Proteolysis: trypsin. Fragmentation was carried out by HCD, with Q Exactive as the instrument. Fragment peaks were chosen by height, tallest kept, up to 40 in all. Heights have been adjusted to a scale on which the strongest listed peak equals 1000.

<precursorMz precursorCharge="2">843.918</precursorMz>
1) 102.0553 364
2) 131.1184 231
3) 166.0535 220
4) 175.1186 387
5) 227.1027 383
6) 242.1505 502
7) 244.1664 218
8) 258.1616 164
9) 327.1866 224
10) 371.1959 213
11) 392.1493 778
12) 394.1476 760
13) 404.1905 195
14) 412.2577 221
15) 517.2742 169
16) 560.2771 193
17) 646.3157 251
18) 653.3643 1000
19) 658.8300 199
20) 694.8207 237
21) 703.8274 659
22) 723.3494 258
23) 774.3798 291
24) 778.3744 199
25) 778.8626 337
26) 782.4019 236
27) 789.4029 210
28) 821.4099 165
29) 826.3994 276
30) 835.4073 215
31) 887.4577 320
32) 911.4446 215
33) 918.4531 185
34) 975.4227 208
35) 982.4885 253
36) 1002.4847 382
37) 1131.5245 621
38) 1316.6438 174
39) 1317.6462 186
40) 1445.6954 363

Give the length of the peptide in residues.
Residue count: 13.

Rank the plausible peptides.
LQEK(cam)EDLQELNDR
Certainty: strong, 90%

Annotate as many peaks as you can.
102.0553 immonium E; 175.1186 y1; 242.1505 b2; 371.1959 b3; 404.1905 y3; 517.2742 y4; 646.3157 y5; 658.8300 y10^2; 723.3494 y11^2; 774.3798 y6; 778.3744 y12-18^2; 778.8626 y12-17^2; 835.4073 precursor-17^2; 887.4577 y7; 1002.4847 y8; 1131.5245 y9; 1316.6438 y10; 1317.6462 y10 iso1; 1445.6954 y11

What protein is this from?
Lamin-A (LMNA, P13648, Gallus gallus), residues 28 to 40; number of other genes with the same peptide: 9.

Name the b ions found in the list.
b2 and b3.